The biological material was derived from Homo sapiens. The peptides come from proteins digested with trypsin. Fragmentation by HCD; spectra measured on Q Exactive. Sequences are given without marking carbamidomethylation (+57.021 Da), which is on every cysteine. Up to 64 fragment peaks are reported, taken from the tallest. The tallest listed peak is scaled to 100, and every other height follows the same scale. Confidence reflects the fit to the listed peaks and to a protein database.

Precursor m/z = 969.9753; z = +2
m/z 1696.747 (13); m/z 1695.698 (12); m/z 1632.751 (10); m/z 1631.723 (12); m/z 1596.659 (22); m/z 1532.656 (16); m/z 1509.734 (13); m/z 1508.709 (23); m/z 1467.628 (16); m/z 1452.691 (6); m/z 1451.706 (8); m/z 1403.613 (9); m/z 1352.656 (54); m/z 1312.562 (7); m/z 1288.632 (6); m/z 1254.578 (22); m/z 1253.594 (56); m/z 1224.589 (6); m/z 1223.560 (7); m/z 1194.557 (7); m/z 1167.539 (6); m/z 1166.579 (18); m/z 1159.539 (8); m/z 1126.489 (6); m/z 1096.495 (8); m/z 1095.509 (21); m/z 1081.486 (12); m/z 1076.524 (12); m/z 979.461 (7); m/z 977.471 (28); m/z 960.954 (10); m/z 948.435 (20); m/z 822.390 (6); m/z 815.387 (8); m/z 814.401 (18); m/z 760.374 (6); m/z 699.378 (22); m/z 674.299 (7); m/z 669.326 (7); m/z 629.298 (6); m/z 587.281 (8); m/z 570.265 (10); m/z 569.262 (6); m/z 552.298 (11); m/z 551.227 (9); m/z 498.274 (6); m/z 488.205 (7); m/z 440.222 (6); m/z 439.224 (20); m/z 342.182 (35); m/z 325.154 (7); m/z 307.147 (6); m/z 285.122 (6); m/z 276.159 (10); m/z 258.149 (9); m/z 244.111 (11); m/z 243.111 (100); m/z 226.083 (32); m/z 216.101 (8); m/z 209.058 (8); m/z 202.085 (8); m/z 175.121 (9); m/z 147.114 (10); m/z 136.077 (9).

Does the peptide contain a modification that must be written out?
Nope.

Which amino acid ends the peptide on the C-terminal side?
Arginine (R).

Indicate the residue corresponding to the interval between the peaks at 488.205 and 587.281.
The spacing comes out at 99.076. That corresponds to valine (V), residue mass 99.068.

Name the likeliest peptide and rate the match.
* SNTQGVVSAFSTMMSVHR (99%)

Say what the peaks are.
y11 = 1253.594, y12 = 1352.656, y14 = 1508.709, y9 = 1095.509, y8 = 948.435, parent-H2O++ = 960.954, y1 = 175.121, y13 = 1451.706, b2 = 202.085, b6 = 587.281, b7-NH3 = 669.326, b5 = 488.205, b6-H2O = 569.262, y4 = 498.274, b3-H2O = 285.122, y6 = 760.374

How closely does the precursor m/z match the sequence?
Referenced to the computed m/z of 969.9617, the error is +14.1 ppm.

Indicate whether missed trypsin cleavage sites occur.
None.